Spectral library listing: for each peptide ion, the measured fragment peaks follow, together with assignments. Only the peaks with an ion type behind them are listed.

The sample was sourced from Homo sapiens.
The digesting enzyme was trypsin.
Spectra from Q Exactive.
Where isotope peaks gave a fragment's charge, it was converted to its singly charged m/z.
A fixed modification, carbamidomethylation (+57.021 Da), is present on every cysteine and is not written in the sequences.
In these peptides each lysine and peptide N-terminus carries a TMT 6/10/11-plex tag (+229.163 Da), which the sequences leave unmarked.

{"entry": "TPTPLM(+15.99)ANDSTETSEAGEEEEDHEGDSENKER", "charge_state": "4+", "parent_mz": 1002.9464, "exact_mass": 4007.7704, "mass_to_charge": [175.118,230.170,331.217,358.178,443.747,448.149,496.273,511.308,529.318,582.293,706.640,711.459,739.453,886.487,901.905,957.530,991.536,1159.498,1186.602,1292.614,1309.537,1429.682,1544.711,2117.900,2188.936,2405.014,2506.067], "intensity": [3,23,22,6,7,3,7,5,93,4,4,8,76,41,4,12,25,4,7,4,6,100,10,48,74,56,30], "ann": ["y1","tag ion","b1","int PLM(+15.99)","y5-H2O++","int M(+15.99)AND","y6++","b3-H2O","b3","y8++","y16+++","a5","b5","b6","y13++","b7","y6","y18++","b9","y9","y21-NH3++","y10","y11","y16","y17","y19","y20"]}
P(correct): 99%

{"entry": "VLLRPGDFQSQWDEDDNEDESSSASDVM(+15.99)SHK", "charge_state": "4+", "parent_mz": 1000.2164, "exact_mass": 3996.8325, "mass_to_charge": [110.072,216.098,230.170,245.077,329.238,376.275,423.738,490.808,513.334,600.365,628.373,671.887,683.403,747.395,980.601,1123.036,1179.050,1470.824,1656.904,1771.931,1900.976,2131.035,2489.135], "intensity": [15,4,71,8,9,63,12,41,11,54,15,6,35,11,8,14,9,66,52,100,45,93,40], "ann": ["imm. H","int QS","tag ion","int DE","b1","y1","y5++","b7++","y2","y3","b9++","b10++","y4-CH4SO","y4","b7","b17++","b18-NH3++","b11","b12","b13","b14","b16","b19"]}
P(correct): 99%